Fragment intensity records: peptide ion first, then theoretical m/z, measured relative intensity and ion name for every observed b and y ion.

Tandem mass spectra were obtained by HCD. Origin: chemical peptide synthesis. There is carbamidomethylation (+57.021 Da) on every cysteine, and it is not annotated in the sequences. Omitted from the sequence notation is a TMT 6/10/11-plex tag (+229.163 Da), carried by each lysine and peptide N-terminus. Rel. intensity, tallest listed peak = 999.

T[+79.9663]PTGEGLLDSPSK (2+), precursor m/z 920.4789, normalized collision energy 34
- 376.2757 ... 270 = y_1
- 411.1842 ... 749 = b_1
- 463.3078 ... 50 = y_2
- 560.3605 ... 460 = y_3
- 647.3926 ... 999 = y_4
- 715.3904 ... 60 = y_12^2
- 762.4195 ... 190 = y_5
- 795.3487 ... 60 = b_5
- 875.5035 ... 170 = y_6
- 965.4542 ... 40 = b_7
- 988.5876 ... 50 = y_7
- 1045.6091 ... 140 = y_8
- 1174.6517 ... 30 = y_9
- 1193.5653 ... 50 = b_9
- 1231.6731 ... 60 = y_10
- 1332.7208 ... 30 = y_11
- 1429.7736 ... 240 = y_12

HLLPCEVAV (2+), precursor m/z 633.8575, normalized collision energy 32
- 118.0863 ... 30 = y_1
- 189.1234 ... 90 = y_2
- 288.1918 ... 10 = y_3
- 345.7286 ... 40 = b_4^2
- 367.2291 ... 70 = b_1
- 425.7440 ... 170 = b_5^2
- 480.3132 ... 210 = b_2
- 490.2653 ... 649 = b_6^2
- 539.7995 ... 120 = b_7^2
- 575.3181 ... 20 = b_8^2
- 593.3973 ... 999 = b_3
- 674.3178 ... 40 = y_6
- 850.4807 ... 40 = b_5
- 979.5233 ... 180 = b_6
- 1078.5917 ... 30 = b_7

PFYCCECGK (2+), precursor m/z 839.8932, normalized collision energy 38
- 327.2230 ... 90 = b_1
- 376.2757 ... 639 = y_1
- 433.2972 ... 539 = y_2
- 474.2914 ... 999 = b_2
- 593.3278 ... 699 = y_3
- 637.3547 ... 549 = b_3
- 722.3704 ... 310 = y_4
- 797.3854 ... 240 = b_4
- 882.4011 ... 440 = y_5
- 957.4160 ... 180 = b_5
- 1042.4318 ... 509 = y_6
- 1086.4586 ... 210 = b_6
- 1205.4951 ... 340 = y_7
- 1246.4893 ... 90 = b_7
- 1352.5635 ... 130 = y_8

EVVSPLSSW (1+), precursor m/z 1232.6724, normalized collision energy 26
- 359.2128 ... 110 = b_1
- 379.1612 ... 10 = y_3
- 458.2812 ... 270 = b_2
- 557.3496 ... 629 = b_3
- 589.2980 ... 170 = y_5
- 644.3817 ... 999 = b_4
- 676.3301 ... 110 = y_6
- 741.4344 ... 20 = b_5
- 775.3985 ... 20 = y_7
- 854.5185 ... 380 = b_6
- 874.4669 ... 30 = y_8
- 941.5505 ... 380 = b_7
- 1028.5825 ... 360 = b_8

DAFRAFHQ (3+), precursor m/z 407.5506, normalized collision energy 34
- 147.0764 ... 971 = y_1
- 284.1353 ... 111 = y_2
- 345.1971 ... 375 = b_1
- 360.2055 ... 805 = b_4^2
- 395.7241 ... 541 = b_5^2
- 416.2343 ... 278 = b_2
- 431.2037 ... 28 = y_3
- 438.7274 ... 28 = y_7^2
- 469.2583 ... 999 = b_6^2
- 502.2408 ... 14 = y_4
- 537.7878 ... 416 = b_7^2
- 563.3027 ... 83 = b_3
- 790.4409 ... 14 = b_5
- 937.5093 ... 55 = b_6

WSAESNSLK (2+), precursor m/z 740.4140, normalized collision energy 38
- 376.2757 ... 999 = y_1
- 416.2495 ... 739 = b_1
- 489.3598 ... 300 = y_2
- 503.2816 ... 480 = b_2
- 574.3187 ... 320 = b_3
- 576.3918 ... 280 = y_3
- 690.4348 ... 190 = y_4
- 703.3613 ... 500 = b_4
- 777.4668 ... 430 = y_5
- 790.3933 ... 220 = b_5
- 904.4362 ... 250 = b_6
- 906.5094 ... 180 = y_6
- 977.5465 ... 180 = y_7
- 991.4683 ... 280 = b_7
- 1064.5785 ... 460 = y_8
- 1104.5522 ... 120 = b_8

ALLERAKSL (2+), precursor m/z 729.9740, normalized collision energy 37
- 301.2073 ... 999 = b_1
- 402.2687 ... 292 = y_5^2
- 406.7632 ... 49 = b_5^2
- 414.2914 ... 512 = b_2
- 442.2818 ... 24 = b_6^2
- 523.3320 ... 73 = y_7^2
- 527.3754 ... 366 = b_3
- 576.3918 ... 195 = y_3
- 579.8740 ... 97 = y_8^2
- 620.9107 ... 341 = b_7^2
- 647.4290 ... 439 = y_4
- 656.4180 ... 463 = b_4
- 664.4268 ... 341 = b_8^2
- 803.5300 ... 292 = y_5
- 812.5192 ... 195 = b_5
- 883.5563 ... 97 = b_6
- 932.5726 ... 122 = y_6
- 1045.6567 ... 219 = y_7
- 1158.7407 ... 268 = y_8

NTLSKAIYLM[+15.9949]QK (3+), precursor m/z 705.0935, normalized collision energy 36
- 326.1885 ... 16 = y_3^2
- 344.2131 ... 246 = b_1
- 376.2757 ... 344 = y_1
- 445.2608 ... 180 = b_2
- 501.8210 ... 360 = b_5^2
- 504.3343 ... 311 = y_2
- 537.3396 ... 884 = b_6^2
- 558.3448 ... 164 = b_3
- 593.8817 ... 999 = b_7^2
- 645.3769 ... 98 = b_4
- 651.3697 ... 115 = y_3
- 675.4133 ... 852 = b_8^2
- 731.9553 ... 491 = b_9^2
- 764.4538 ... 115 = y_4
- 778.4677 ... 49 = y_9^2
- 805.4730 ... 49 = b_10^2
- 835.0098 ... 33 = y_10^2
- 869.5023 ... 49 = b_11^2
- 885.5336 ... 33 = y_11^2
- 927.5171 ... 115 = y_5
- 1002.6348 ... 65 = b_5
- 1040.6012 ... 33 = y_6
- 1073.6719 ... 98 = b_6
- 1111.6383 ... 33 = y_7
- 1186.7560 ... 98 = b_7
- 1349.8193 ... 65 = b_8
- 1462.9033 ... 49 = b_9
- 1737.9973 ... 49 = b_11